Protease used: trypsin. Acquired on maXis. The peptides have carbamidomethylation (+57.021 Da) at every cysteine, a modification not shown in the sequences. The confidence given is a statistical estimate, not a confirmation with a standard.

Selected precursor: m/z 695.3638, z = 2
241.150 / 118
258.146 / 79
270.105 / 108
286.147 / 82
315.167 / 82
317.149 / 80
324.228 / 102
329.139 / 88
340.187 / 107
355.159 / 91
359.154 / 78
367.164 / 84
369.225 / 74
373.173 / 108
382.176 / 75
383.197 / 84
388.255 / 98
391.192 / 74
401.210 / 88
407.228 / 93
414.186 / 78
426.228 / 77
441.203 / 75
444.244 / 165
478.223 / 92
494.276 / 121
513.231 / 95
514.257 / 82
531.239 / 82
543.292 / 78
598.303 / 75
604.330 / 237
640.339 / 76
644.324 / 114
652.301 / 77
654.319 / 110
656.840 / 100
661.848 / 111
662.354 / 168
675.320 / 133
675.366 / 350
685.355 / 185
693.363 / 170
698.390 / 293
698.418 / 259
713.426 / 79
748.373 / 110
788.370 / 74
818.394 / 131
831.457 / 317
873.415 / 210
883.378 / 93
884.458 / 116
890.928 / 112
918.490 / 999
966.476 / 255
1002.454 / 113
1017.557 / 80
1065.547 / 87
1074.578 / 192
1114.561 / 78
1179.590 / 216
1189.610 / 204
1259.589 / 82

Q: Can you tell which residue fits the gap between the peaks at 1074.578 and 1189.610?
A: A difference of 115.032 is observed; it matches aspartate (D), residue mass 115.027.

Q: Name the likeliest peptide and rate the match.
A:
  SLDGVSGVASEIQK (prob. 99%)

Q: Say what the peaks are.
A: 258.15 y2-NH3, 315.17 internal-SGVA, 355.16 b4-H2O, 359.15 internal-DGVS, 373.17 b4, 388.26 y3, 407.23 y8-H2O++, 604.33 y5, 675.37 y6, 831.46 y8, 918.49 y9, 1017.56 y10, 1074.58 y11, 1189.61 y12

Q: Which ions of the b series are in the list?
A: b4.

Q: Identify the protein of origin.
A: NO-associated protein 1, chloroplastic/mitochondrial (NOA1, Q66GP9), residues 262 to 275; the same sequence is also encoded elsewhere (other genes: 4).